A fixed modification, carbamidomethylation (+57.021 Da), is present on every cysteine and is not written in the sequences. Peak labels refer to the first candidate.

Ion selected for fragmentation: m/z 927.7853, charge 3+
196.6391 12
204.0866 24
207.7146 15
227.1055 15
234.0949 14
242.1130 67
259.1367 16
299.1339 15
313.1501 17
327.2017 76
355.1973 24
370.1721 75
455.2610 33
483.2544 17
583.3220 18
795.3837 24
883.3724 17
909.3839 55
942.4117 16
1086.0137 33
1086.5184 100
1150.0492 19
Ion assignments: no assignments
Leading candidate: no confident match

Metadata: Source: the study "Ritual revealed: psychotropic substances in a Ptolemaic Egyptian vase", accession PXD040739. Conditions of this sample: material: archaeological vase residue (pulverized pottery); extract: peptide extraction (TEAB, 50% acetonitrile, acetonitrile). Protease used: trypsin. Instrument: Q Exactive Plus (fragmentation by HCD).